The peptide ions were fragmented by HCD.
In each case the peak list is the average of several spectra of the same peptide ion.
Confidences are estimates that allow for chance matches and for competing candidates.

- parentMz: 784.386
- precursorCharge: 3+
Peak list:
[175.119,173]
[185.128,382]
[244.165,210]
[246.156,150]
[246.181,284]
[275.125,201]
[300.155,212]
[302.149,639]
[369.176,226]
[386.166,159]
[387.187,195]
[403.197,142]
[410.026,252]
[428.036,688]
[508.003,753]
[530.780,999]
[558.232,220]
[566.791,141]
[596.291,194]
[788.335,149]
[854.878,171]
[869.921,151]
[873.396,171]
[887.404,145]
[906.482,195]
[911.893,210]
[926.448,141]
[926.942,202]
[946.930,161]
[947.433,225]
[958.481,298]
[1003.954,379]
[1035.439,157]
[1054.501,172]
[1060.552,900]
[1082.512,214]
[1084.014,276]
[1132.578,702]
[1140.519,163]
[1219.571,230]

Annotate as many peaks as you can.
246.18 [y2]; 906.48 [y7]; 1132.58 [y9]; 566.79 [y9++]; 926.45 [y15++]; 1084.01 [y18++]; 185.13 [b2]; 300.16 [b3]; 387.19 [b4]; 1082.51 [b10]; 1219.57 [b11]; 873.40 [b15++]; 946.93 [b16++]; 1003.95 [b17++]; 369.18 [b4-H2O]; 788.34 [int PEWNFN]; 926.94 [y15++ M+1]; 947.43 [b16++ M+1]

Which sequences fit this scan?
AIDSINGHHHHPEWNFNVVK 99%

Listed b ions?
b2, b3, b4, b10, b11, b15, b16 and b17.